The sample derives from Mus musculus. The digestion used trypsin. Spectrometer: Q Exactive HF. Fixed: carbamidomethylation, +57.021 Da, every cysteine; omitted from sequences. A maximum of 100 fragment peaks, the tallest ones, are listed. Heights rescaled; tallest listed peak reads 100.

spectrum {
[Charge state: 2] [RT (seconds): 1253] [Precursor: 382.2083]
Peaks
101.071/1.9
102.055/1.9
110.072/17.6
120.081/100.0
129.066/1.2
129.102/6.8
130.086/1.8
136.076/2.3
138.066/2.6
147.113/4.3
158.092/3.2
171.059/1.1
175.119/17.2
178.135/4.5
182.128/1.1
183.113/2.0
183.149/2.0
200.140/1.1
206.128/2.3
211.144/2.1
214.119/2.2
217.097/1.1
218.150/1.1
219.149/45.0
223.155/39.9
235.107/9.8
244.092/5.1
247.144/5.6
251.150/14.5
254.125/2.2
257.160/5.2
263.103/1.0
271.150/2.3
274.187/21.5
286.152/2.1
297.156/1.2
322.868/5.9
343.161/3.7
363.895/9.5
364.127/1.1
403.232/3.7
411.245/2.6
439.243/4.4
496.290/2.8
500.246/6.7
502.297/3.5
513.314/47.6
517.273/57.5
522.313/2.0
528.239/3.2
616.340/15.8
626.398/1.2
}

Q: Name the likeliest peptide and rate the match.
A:
1. FVAGDVR	probable

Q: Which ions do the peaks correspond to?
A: immonium F = 120.081 | y5 = 517.273 | a2 = 219.149 | y2 = 274.187 | y1 = 175.119 | y6 = 616.340 | y5-NH3 = 500.246 | b2 = 247.144 | y2-NH3 = 257.160 | int(AGD) = 244.092 | int(VAGD) = 343.161 | y1-NH3 = 158.092 | int(AG-CO) = 101.071 | int(AG) = 129.066